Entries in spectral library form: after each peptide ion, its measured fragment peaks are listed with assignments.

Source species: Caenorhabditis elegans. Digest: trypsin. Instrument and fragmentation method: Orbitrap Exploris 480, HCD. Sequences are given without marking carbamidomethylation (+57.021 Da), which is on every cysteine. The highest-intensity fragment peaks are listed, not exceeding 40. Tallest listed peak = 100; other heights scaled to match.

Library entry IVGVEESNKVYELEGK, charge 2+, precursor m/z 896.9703
(129.102, 39.2) y1-H2O, (147.112, 18.9) y1, (157.096, 12.2) VG internal, (185.164, 100.0) a2
(186.122, 18.3) y2-H2O, (204.133, 83.6) y2, (213.158, 40.9) b2, (270.180, 73.2) b3
(315.164, 26.7) y3-H2O, (333.175, 29.0) y3, (341.253, 24.1) a4, (369.246, 12.0) b4
(446.258, 29.3) y4, (484.229, 10.3), (575.296, 41.9) y5, (589.295, 14.8)
(712.845, 26.7) y12++, (713.836, 12.0), (738.360, 25.8) y6, (762.375, 18.6) y13++
(790.888, 82.1) y14++, (791.390, 91.8) y14++ M+1, (837.434, 12.3) y7, (840.422, 43.0) y15++
(888.458, 19.0) p-NH3++, (889.445, 10.5), (1055.563, 20.4) b10, (1079.559, 10.1) y9
(1166.607, 25.9) y10, (1167.587, 20.8), (1177.569, 9.9), (1295.676, 38.5)
(1296.634, 16.8), (1347.693, 13.3) b12, (1348.671, 9.7), (1408.641, 23.6)
(1424.686, 56.6) y12, (1435.673, 10.4), (1580.764, 44.4) y14, (1581.788, 40.6)
Certainty: 99%

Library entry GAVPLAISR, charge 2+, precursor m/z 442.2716
(120.080, 27.2), (129.065, 4.5) b2, (129.102, 16.5), (130.086, 5.4)
(131.117, 4.5), (136.075, 14.3), (147.112, 4.3), (175.118, 15.6) y1
(183.112, 8.8) IS-H2O internal, (183.148, 22.9) PL-CO internal, (185.164, 38.1), (197.128, 4.9) VP internal
(199.180, 7.8), (201.122, 3.7) IS internal, (211.143, 11.0) PL internal, (213.158, 8.4)
(228.133, 8.9) b3, (232.139, 4.3), (242.148, 4.8), (260.197, 3.2)
(262.151, 3.2) y2, (282.181, 5.2) PLA internal, (288.201, 5.5), (327.206, 15.0)
(328.706, 51.5) y6++, (375.233, 7.4) y3, (384.546, 3.1), (387.270, 7.7)
(446.270, 38.9) y4, (488.306, 3.7), (514.586, 12.4), (514.922, 3.6)
(543.358, 32.5), (552.281, 4.9), (559.354, 25.2) y5, (639.378, 4.0) y6-NH3
(654.394, 11.3), (656.405, 100.0) y6, (671.417, 52.9), (784.504, 6.5)
Certainty: 99%